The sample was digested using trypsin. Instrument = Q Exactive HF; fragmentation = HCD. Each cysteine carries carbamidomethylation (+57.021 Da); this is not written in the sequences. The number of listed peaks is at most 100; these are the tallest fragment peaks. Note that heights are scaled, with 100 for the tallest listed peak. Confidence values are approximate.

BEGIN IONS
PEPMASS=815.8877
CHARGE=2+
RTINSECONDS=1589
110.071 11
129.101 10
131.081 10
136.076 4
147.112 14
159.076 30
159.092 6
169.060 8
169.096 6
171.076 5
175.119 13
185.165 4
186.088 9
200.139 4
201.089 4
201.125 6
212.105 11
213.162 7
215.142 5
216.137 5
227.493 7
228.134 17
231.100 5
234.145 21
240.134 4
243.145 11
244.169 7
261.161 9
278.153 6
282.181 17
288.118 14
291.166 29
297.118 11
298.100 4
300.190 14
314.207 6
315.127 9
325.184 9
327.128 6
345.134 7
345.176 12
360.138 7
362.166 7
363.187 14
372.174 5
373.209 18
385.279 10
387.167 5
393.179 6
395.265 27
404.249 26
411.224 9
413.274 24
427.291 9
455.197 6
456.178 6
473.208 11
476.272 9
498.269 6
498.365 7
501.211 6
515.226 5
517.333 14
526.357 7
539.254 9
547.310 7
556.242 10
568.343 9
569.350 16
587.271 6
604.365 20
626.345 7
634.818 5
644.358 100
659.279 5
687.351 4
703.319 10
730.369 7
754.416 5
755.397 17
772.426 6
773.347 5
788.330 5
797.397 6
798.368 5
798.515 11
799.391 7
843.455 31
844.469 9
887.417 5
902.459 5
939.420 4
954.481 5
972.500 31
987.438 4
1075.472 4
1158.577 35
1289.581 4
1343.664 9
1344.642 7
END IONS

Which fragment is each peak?
147.11 -> y(1) +K | 234.15 -> y(2) +S | 363.19 -> y(3) +E | 476.27 -> y(4) +L | 547.31 -> y(5) +A | 644.36 -> y(6) +P | 772.43 -> y(7) +Q | 843.46 -> y(8) +A | 972.50 -> y(9) +E | 1158.58 -> y(10) +W | 1343.66 -> y(12) +GQ | 159.08 -> b(2) +SA | 288.12 -> b(3) +E | 345.13 -> b(4) +G | 473.21 -> b(5) +Q | 659.28 -> b(6) +W | 788.33 -> b(7) +E | 129.10 -> y(1)-H2O | 216.14 -> y(2)-H2O | 345.18 -> y(3)-H2O | 626.35 -> y(6)-H2O | 754.42 -> y(7)-H2O | 755.40 -> y(7)-NH3 | 954.48 -> y(9)-H2O | 634.82 -> y(11)-H2O 2+ | 327.13 -> b(4)-H2O | 455.20 -> b(5)-H2O | 456.18 -> b(5)-NH3 | 131.08 -> a(2) | 169.10 -> PA internal | 186.09 -> GQ internal | 201.09 -> AE internal | 282.18 -> PAL internal | 297.12 -> EGQ-H2O internal | 315.13 -> EGQ internal | 387.17 -> WEA internal | 411.22 -> PALE internal | 501.21 -> EGQW internal | 515.23 -> QWEA internal | 159.09 -> immonium W

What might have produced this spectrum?
SAEGQWEAQPALESK (confidence 0.99)